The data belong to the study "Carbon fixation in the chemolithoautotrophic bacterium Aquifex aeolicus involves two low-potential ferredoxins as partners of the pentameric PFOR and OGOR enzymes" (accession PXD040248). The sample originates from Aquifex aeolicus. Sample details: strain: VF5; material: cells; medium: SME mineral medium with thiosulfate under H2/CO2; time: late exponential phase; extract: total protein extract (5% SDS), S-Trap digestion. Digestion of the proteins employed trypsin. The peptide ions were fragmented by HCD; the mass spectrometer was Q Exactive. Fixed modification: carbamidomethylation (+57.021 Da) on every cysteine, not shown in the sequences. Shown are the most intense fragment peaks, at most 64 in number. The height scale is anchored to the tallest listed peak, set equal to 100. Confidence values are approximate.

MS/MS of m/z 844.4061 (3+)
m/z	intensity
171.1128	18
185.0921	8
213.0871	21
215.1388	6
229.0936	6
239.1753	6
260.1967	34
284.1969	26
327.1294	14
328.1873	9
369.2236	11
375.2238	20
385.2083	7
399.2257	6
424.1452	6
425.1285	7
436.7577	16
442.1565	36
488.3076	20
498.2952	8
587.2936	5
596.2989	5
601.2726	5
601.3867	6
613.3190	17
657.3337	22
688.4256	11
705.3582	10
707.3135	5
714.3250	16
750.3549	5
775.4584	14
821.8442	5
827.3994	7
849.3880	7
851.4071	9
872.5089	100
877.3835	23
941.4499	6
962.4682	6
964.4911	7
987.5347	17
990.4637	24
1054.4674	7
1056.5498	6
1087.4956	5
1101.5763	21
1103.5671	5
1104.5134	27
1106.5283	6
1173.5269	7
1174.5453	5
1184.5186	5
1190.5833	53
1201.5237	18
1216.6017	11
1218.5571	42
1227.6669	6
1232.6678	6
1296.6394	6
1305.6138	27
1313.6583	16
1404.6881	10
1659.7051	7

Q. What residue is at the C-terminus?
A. K (lysine).

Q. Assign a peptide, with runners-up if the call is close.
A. GGYGELHYINNPDNDPSSIIDLK
How sure: 0.99
Runners-up: none found

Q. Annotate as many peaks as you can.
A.
ion	m/z
PS internal	185.0921
PD internal	213.0871
NN internal	229.0936
y2	260.1967
NPD internal	327.1294
y3	375.2238
PSSI internal	385.2083
y8^2	436.7577
PDND internal	442.1565
y4	488.3076
PSSII internal	498.2952
b11-17^2	601.2726
y5	601.3867
PSSIID internal	613.3190
y12^2	657.3337
y6	688.4256
b13-17^2	707.3135
b7	714.3250
y7	775.4584
b15-17^2	821.8442
a8	849.3880
y8	872.5089
b8	877.3835
a9	962.4682
y9	987.5347
b9	990.4637
y10	1101.5763
b10	1104.5134
b11-17	1201.5237
y11	1216.6017
b11	1218.5571
y12-17	1296.6394
y12	1313.6583
b15	1659.7051

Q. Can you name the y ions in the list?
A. y2, y3, y4, y5, y6, y7, y8, y9, y10, y11 and y12.

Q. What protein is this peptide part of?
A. Uncharacterized protein aq_1259 (aq_1259, O67300), residues 92 to 114.

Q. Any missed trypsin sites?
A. Missed sites: 0.

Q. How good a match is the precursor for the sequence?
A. The deviation from the calculated m/z of 844.4065 is -0.4 ppm.